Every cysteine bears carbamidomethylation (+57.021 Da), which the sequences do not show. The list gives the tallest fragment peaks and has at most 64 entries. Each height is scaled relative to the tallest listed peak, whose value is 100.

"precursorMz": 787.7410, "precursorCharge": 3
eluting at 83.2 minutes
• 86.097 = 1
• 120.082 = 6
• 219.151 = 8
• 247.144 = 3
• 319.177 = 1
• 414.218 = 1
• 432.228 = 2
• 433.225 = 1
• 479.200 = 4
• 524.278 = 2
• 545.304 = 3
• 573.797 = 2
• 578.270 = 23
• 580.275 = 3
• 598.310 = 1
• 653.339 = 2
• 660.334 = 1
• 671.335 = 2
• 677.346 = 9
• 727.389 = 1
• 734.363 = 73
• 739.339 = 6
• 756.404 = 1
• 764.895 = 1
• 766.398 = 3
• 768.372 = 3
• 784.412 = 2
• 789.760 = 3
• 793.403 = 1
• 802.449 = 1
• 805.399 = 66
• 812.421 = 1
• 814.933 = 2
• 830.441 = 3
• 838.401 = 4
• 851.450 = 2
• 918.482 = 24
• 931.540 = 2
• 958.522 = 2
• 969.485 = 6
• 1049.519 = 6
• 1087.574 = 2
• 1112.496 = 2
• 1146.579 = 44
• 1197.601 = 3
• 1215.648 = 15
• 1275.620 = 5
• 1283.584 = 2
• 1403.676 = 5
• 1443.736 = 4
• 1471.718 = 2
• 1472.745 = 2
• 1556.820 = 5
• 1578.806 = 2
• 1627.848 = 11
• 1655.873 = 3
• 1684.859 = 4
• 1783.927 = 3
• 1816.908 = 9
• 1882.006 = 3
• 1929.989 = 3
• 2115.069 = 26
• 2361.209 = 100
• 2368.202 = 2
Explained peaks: [(86.097, "imm L/I"), (120.082, "imm F"), (219.151, "a2"), (247.144, "b2"), (319.177, "y3"), (414.218, "b4-H2O"), (432.228, "b4"), (479.200, "y4"), (545.304, "b5"), (573.797, "y11++"), (578.270, "y5"), (660.334, "b6"), (677.346, "y6"), (734.363, "y7"), (766.398, "y14++"), (802.449, "a8"), (805.399, "y8"), (812.421, "b8-H2O"), (830.441, "b8"), (851.450, "y16++"), (918.482, "y9"), (958.522, "b9"), (1049.519, "y10"), (1146.579, "y11"), (1215.648, "b11"), (1275.620, "y12"), (1403.676, "y13"), (1443.736, "b13"), (1556.820, "b14"), (1627.848, "b15"), (1684.859, "b16"), (1783.927, "b17"), (1816.908, "y17"), (1929.989, "y18"), (2115.069, "y20"), (2361.209, "p")]
Candidate peptides: {"FVGQLDGLKQEPMLAGVVCGSR": 0.70, "FVGQLDGLKQEPMIAGVVCGSR": 0.25}

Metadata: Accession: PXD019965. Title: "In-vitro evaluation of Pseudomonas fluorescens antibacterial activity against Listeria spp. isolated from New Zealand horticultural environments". Organism(s): Pseudomonas fluorescens. Conditions of this sample: material: cells; medium: BHI broth; time: 24 h growth; extract: whole-cell lysate, tryptic digest. Enzyme used for proteolysis: trypsin. What were the spectra measured on? TripleTOF 6600.